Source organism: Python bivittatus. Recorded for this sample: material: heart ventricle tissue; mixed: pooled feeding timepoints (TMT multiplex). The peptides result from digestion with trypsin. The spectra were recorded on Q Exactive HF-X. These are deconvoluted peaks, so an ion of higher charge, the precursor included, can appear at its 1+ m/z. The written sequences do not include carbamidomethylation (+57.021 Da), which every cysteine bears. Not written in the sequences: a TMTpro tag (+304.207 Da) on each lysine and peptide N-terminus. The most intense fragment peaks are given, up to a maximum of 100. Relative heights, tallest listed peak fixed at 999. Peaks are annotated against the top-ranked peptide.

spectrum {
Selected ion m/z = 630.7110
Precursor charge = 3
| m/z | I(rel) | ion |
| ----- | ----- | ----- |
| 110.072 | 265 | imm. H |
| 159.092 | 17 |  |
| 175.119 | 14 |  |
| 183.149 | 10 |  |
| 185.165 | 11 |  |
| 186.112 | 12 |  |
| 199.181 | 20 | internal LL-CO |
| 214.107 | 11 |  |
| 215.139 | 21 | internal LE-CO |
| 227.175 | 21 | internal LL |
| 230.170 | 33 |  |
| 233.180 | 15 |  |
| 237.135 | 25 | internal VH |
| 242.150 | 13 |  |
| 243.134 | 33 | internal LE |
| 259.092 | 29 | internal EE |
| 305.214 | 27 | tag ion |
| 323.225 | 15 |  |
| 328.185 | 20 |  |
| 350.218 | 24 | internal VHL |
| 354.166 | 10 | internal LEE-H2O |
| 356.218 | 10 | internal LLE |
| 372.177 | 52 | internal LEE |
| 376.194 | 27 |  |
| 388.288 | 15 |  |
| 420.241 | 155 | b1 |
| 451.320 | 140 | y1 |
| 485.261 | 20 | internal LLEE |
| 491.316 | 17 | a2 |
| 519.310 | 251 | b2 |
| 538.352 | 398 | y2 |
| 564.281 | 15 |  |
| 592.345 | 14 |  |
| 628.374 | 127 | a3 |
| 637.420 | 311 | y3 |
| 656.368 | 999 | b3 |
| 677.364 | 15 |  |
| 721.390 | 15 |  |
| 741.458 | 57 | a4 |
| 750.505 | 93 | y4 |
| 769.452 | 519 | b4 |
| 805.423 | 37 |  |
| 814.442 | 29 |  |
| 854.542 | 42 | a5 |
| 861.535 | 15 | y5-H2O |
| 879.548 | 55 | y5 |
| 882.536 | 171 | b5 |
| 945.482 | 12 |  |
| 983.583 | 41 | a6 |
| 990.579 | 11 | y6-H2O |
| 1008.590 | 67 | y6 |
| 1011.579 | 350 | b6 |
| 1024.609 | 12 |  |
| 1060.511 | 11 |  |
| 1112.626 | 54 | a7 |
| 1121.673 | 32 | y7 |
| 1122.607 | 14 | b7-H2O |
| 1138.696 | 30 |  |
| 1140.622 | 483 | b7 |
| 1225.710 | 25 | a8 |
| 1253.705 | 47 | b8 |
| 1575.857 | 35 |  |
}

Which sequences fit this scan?
#1 DVHLLEEIVSK (99%)